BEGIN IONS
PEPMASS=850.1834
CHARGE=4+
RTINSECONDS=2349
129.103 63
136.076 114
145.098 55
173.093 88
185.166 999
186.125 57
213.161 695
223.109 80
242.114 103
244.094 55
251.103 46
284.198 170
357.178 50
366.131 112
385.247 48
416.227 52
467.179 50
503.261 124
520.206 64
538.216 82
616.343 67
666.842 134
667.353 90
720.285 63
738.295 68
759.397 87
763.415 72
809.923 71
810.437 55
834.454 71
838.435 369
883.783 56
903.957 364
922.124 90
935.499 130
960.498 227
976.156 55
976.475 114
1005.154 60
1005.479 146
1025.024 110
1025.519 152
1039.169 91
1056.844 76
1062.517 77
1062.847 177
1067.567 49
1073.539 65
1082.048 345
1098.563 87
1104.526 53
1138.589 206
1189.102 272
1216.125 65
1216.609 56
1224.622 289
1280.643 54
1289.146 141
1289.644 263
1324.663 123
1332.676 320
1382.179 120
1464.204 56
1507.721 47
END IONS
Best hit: IVATSYDAEATLNELMGTGKPHYTAFISGPSR
Conf.: confident, 99%
Modified residues: none | Formula: C150H233N39O49S | Mass error: +11.3 ppm | Cleavages seen: 24 of 31 | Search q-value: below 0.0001 | Measured neutral mass: 3396.704 Da
Matched peaks: Y immonium (136.076); internal AT-CO (145.098); internal AT (173.093); a2 (185.166); internal GK (186.125); b2 (213.161); internal SY-CO (223.109); internal SGP (242.114); internal NE (244.094); internal SY (251.103); b3 (284.198); internal LNE (357.178); internal SYD (366.131); b4 (385.247); y4 (416.227); internal TSYD (467.179); y5 (503.261); y6 (616.343); y12^2 (666.842); y14^2 (759.397); y7 (763.415); y15^2 (809.923); y8 (834.454); y16^2 (838.435); y17^2 (903.957); y9 (935.499); y18^2 (960.498); y28^3 (1005.154); y19^2 (1025.024); y19^2 13C (1025.519); y30^3 (1062.517); y30^3 13C (1062.847); b21^2 (1082.048); y10 (1098.563); b11-H2O (1104.526); y21^2 (1138.589); y22^2 (1189.102); y23-NH3^2 (1216.125); y23^2 (1224.622); y24-NH3^2 (1280.643); y24^2 (1289.146); y24^2 13C (1289.644); y25^2 (1324.663); y12 (1332.676); y26^2 (1382.179)

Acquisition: Organisms in this study: Nitratidesulfovibrio vulgaris str. Hildenborough and Methanococcus maripaludis S2. Recorded for this sample: material: whole cells; medium: CCMA medium, anaerobic, 37 °C; time: stationary phase. The sample was digested using trypsin. The measurements used Orbitrap Exploris 480 as the mass spectrometer and HCD for fragmentation.